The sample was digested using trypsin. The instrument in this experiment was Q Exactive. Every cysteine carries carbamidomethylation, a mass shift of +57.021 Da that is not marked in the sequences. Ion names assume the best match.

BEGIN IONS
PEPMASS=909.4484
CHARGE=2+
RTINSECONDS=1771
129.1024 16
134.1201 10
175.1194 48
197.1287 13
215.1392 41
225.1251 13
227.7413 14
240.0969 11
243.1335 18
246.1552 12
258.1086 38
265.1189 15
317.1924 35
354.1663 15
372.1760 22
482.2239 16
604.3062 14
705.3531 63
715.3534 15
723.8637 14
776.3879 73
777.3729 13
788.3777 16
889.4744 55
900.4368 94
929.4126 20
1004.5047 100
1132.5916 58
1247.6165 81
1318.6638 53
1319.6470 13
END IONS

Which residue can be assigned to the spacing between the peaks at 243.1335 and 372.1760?
That is a gap of 129.0425, so it matches glutamate (E) (residue mass 129.0426).

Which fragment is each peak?
y1+ = 175.1194; y2+ = 246.1552; y3+ = 317.1924; y6+ = 604.3062; y7+ = 705.3531; y8+ = 776.3879; y9+ = 889.4744; y10+ = 1004.5047; y11+ = 1132.5916; y12+ = 1247.6165; y13+ = 1318.6638; y14++ = 723.8637; y15++ = 788.3777; b2+ = 243.1335; b3+ = 372.1760; b8+ = 929.4126; y14-NH3++ = 715.3534; b2-H2O+ = 225.1251; b3-H2O+ = 354.1663; b4-H2O+ = 482.2239; a2+ = 215.1392; parent-H2O++ = 900.4368; EQ-H2O internal = 240.0969; EQ internal = 258.1086

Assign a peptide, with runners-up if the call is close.
ELEQADKDLATGTEAAR
Reliability: very strong, 99%

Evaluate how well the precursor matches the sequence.
Since the calculated m/z is 909.4474, the error works out to +1.1 ppm.

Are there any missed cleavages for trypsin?
Missed cleavages: 1; C-terminal to K7.